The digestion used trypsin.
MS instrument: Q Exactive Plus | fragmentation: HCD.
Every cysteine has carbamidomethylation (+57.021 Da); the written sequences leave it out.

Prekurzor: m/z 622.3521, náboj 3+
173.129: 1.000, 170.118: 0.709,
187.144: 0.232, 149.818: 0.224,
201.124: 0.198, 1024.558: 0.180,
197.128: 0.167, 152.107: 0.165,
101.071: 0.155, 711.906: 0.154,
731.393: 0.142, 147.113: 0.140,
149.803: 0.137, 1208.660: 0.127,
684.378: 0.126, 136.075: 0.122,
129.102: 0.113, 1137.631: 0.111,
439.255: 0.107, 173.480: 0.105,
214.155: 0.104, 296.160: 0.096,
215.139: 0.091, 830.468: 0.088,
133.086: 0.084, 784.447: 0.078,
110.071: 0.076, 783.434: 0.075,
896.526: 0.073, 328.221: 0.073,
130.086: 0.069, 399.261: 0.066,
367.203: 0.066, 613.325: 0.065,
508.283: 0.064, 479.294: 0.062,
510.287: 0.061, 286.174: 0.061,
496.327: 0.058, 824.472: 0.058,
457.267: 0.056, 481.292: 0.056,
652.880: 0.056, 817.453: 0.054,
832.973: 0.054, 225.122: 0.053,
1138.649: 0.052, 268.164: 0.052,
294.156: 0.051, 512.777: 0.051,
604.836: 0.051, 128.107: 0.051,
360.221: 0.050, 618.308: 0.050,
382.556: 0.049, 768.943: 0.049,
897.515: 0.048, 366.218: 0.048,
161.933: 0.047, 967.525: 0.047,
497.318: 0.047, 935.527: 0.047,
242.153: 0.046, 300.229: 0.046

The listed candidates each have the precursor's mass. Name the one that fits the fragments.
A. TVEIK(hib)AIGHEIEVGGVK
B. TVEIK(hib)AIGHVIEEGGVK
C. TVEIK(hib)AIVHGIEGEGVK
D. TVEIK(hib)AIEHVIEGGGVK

Option B: TVEIK(hib)AIGHVIEEGGVK. The matched b and y ions number 13 for A, 15 for B, 12 for C and 11 for D.

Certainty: highly likely
Peak assignments: immonium H at 110.071, y1-H2O at 129.102, y1-NH3 at 130.086, y1 at 147.113, y3^2 at 152.107, a2 at 173.129, b2 at 201.124, int AIG at 242.153, y3-NH3 at 286.174, int GHV at 294.156, y4 at 360.221, int IK(hib)A at 399.261, int EIK(hib)-H2O at 439.255, int EIK(hib) at 457.267, y10^2 at 512.777, y12^2 at 604.836, y6 at 618.308, y13^2 at 711.906, y7 at 731.393, b7-NH3 at 824.472, y8 at 830.468, y15^2 at 832.973, y9 at 967.525, y10 at 1024.558, y11 at 1137.631, y12 at 1208.660